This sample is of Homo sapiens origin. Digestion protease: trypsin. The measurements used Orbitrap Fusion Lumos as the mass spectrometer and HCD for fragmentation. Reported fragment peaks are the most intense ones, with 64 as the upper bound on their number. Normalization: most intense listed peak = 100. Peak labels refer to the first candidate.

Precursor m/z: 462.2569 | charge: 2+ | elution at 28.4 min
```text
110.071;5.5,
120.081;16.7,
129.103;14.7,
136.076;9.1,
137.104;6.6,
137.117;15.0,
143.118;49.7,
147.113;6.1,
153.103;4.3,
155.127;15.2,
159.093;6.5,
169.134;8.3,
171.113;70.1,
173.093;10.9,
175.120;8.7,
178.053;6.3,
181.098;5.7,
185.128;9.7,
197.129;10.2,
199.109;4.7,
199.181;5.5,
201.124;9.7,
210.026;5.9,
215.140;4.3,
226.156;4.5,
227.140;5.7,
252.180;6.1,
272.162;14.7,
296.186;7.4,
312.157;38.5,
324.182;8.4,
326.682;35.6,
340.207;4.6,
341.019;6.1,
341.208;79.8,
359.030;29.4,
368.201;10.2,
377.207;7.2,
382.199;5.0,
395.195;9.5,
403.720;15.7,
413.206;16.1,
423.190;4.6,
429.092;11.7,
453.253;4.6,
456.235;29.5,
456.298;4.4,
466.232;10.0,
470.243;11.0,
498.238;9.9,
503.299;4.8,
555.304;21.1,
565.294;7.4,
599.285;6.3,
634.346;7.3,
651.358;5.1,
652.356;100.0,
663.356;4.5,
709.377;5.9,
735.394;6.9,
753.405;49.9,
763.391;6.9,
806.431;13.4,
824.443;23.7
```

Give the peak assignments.
155.127 -> y1 | 341.208 -> y2 | 456.235 -> y3 | 555.304 -> y4 | 652.356 -> y5 | 326.682 -> y5 2+ | 753.405 -> y6 | 377.207 -> y6 2+ | 824.443 -> y7 | 171.113 -> b2 | 272.162 -> b3 | 137.117 -> y1-H2O | 324.182 -> y2-NH3 | 634.346 -> y5-H2O | 735.394 -> y6-H2O | 368.201 -> y6-H2O 2+ | 806.431 -> y7-H2O | 403.720 -> y7-H2O 2+ | 153.103 -> b2-H2O | 143.118 -> a2 | 453.253 -> prec-H2O 2+ | 169.134 -> int PV-CO | 173.093 -> int AT | 181.098 -> int TP-H2O | 197.129 -> int PV | 199.109 -> int TP | 312.157 -> int PVD | 413.206 -> int TPVD | 498.238 -> int PVDW | 159.093 -> Imm-W

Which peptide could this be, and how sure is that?
1. VATPVDWK[Label:13C(6)15N(2)]	99%

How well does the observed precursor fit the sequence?
The m/z calculates to 462.2575, so the error is -1.2 ppm.

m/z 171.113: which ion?
That peak, m/z 171.113, is b2: the first 2 residues (VA), charge 1+.

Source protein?
Peroxiredoxin-6 (PRDX6, P30041), residues 175 to 182.